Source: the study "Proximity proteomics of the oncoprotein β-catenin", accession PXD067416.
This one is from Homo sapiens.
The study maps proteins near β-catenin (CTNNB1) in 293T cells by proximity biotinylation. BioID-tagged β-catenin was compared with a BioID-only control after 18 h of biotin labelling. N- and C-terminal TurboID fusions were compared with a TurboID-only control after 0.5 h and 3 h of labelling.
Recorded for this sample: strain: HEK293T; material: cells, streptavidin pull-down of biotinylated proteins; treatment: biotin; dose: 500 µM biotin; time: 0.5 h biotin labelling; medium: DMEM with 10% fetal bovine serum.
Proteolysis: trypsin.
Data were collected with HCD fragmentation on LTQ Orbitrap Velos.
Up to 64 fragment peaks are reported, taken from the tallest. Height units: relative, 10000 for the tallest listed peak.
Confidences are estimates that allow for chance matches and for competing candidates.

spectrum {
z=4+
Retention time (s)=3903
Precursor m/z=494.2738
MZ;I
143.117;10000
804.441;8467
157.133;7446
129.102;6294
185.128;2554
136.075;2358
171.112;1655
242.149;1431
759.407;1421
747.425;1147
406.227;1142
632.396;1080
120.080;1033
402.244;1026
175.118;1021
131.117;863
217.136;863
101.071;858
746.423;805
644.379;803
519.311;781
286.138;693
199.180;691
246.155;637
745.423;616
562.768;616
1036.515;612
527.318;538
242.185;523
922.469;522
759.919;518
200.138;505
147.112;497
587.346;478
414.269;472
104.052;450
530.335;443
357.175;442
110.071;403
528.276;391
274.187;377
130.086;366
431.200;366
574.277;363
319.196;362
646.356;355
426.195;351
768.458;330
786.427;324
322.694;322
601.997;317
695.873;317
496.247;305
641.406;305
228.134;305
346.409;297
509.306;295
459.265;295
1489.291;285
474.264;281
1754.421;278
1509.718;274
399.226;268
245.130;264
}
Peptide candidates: {"GIGDIKILQNYDNKQVR": "99%"}
Calculated mass: 1973.0694 Da
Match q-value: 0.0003
Stretches of unproven order: G1-I2, D4-I5, I7-Q9
Annotation:
| m/z | ion |
|---|---|
| 175.12 | y1 |
| 274.19 | y2 |
| 402.24 | y3 |
| 530.34 | y4 |
| 644.38 | y5 |
| 322.69 | y5(2+) |
| 759.41 | y6 |
| 922.47 | y7 |
| 1036.52 | y8 |
| 695.87 | y11(2+) |
| 759.92 | y12(2+) |
| 602.00 | y15(3+) |
| 171.11 | b2 |
| 228.13 | b3 |
| 574.28 | y9-NH3(2+) |
| 143.12 | a2 |
| 200.14 | a3 |
| 286.14 | int IGD |
| 399.23 | int IGDI |
| 101.07 | immonium Q |
| 136.08 | immonium Y |